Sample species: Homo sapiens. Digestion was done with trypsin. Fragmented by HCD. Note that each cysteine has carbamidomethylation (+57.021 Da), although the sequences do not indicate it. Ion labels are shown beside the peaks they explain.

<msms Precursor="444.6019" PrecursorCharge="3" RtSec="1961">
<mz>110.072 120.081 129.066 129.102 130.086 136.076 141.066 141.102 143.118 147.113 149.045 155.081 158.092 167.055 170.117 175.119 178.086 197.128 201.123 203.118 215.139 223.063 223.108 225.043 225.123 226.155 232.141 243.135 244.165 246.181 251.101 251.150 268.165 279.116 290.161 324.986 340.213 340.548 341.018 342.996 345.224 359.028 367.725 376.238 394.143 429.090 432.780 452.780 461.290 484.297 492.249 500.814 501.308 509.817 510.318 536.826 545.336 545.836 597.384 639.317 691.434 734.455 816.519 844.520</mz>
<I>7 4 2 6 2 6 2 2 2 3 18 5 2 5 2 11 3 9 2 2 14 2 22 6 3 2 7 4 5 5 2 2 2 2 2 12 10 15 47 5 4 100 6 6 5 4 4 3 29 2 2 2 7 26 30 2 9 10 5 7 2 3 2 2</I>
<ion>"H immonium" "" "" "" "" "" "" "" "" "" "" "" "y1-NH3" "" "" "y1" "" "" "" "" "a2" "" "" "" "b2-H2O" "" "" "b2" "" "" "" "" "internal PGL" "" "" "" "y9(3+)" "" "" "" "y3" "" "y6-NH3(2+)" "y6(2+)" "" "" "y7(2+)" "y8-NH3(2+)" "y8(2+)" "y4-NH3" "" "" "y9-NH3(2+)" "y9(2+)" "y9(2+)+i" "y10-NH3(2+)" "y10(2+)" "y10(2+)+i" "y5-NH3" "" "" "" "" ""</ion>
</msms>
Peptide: ELAPGLHLRGIR [very strong, 99%]
Chemical formula: C59H102N20O15
Backbone bonds with an ion: 7 of 11
From protein: Tubulointerstitial nephritis antigen-like (TINAGL1, Q9GZM7)
Organism: Homo sapiens